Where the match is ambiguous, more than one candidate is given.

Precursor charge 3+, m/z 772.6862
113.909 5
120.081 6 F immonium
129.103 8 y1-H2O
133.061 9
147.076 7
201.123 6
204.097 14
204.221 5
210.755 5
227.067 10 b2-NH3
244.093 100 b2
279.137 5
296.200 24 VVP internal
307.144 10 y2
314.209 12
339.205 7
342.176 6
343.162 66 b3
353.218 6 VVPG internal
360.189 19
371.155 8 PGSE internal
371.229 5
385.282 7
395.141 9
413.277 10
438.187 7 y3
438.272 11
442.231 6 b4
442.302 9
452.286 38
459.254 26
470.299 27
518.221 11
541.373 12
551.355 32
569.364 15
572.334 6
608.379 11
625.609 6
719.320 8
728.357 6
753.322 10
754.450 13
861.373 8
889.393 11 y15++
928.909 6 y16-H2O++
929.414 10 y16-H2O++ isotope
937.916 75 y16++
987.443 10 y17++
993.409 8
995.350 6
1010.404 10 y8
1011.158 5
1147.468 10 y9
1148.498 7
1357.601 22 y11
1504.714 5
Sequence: DQVVPGSEFPLHQENSNMC[Carbamidomethyl]K (prob. 90%)
Formula: C97H150N28O34S2; Calculated monoisotopic mass: 2315.0311 Da; Precursor error: +2.5 ppm; Explained intensity: 50%; Protein's organism: Danio rerio; Observed mass: 2315.037 Da

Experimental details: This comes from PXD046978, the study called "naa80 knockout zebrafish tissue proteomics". The sample under study is from Danio rerio. Conditions of this sample: material: gut; genotype: wild type. Enzyme used for proteolysis: trypsin. Tandem mass spectra were obtained on Orbitrap Exploris 480 by means of HCD fragmentation.